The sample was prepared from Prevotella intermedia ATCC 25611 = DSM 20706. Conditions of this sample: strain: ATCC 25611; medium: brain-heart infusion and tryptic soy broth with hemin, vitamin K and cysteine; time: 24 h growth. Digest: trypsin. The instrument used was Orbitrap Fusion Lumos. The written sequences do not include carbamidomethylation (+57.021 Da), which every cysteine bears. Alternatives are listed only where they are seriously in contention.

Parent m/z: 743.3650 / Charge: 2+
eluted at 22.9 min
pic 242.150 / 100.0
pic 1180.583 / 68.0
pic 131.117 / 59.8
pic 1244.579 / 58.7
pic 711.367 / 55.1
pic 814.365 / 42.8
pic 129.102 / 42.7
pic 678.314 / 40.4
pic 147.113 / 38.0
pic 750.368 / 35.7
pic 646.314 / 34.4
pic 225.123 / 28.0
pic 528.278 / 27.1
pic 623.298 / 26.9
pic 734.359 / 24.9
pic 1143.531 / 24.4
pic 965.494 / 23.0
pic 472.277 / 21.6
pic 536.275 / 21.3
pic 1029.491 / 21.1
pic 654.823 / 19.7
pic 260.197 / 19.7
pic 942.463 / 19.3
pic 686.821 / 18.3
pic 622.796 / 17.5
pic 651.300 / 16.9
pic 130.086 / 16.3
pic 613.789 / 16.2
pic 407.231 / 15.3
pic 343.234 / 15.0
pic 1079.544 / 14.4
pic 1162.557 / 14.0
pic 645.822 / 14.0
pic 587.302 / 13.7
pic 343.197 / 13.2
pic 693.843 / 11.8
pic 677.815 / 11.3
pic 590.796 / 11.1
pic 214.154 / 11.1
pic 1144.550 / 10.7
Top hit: IQTNSKYDEM[+15.9949]LK
Match confidence: 0.99
PTMs: oxidation on M10
Elemental formula: C63H104N16O23S
Calculated mass: 1484.7181 Da
Mass error: -1.8 ppm
Explained intensity: 81%
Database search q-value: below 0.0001
Measured neutral mass: 1484.715 Da
Identified fragments: 129.102 (y1-H2O) | 130.086 (y1-NH3) | 147.113 (y1) | 214.154 (a2) | 225.123 (b2-NH3) | 242.150 (b2) | 260.197 (y2) | 343.197 (b3) | 343.234 (y3-CH4SO) | 407.231 (y3) | 472.277 (y4-CH4SO) | 536.275 (y4) | 587.302 (y5-CH4SO) | 590.796 (y10-CH4SO++) | 613.789 (y10-H2O++) | 622.796 (y10++) | 651.300 (y5) | 654.823 (y11-CH4SO++) | 677.815 (y11-H2O++) | 678.314 (y11-NH3++) | 686.821 (y11++) | 711.367 (precursor-CH4SO++) | 734.359 (precursor-H2O++) | 750.368 (y6-CH4SO) | 814.365 (y6) | 942.463 (y7) | 965.494 (y8-CH4SO) | 1029.491 (y8) | 1143.531 (y9) | 1180.583 (y10-CH4SO) | 1244.579 (y10)